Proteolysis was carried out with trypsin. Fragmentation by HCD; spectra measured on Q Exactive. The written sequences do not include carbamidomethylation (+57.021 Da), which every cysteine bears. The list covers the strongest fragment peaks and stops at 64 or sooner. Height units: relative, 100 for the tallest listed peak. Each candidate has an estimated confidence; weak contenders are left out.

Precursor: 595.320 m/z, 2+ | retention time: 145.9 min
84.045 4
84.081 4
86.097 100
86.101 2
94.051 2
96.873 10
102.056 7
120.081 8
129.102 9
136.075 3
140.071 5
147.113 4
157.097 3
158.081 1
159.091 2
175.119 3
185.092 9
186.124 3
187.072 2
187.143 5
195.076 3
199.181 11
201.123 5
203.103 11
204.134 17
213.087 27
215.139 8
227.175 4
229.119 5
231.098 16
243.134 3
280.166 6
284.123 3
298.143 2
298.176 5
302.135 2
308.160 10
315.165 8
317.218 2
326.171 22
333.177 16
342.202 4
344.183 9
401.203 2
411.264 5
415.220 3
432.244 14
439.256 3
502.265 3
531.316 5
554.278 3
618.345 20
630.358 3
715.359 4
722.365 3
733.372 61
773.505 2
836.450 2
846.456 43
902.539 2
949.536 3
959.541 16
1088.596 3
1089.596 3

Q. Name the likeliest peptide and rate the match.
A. ETIIDSVVEGK (99%)

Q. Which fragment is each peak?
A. 84.05 [imm. E-H2O], 84.08 [imm. K-NH3], 86.10 [imm. L/I], 102.06 [a1], 129.10 [y1-H2O], 147.11 [y1], 186.12 [y2-H2O], 187.07 [internal EG], 187.14 [internal TI-CO], 199.18 [internal II-CO], 201.12 [internal ID-CO], 203.10 [a2], 204.13 [y2], 213.09 [b2-H2O], 215.14 [internal TI], 227.18 [internal II], 229.12 [internal ID], 231.10 [b2], 284.12 [internal DSV-H2O], 302.14 [internal DSV], 315.17 [y3-H2O], 326.17 [b3-H2O], 333.18 [y3], 342.20 [internal IID], 344.18 [b3], 401.20 [internal DSVV], 415.22 [y4-NH3], 432.24 [y4], 439.26 [b4-H2O], 531.32 [y5], 554.28 [b5-H2O], 618.35 [y6], 715.36 [y7-H2O], 733.37 [y7], 846.46 [y8], 959.54 [y9]

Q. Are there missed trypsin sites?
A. Zero.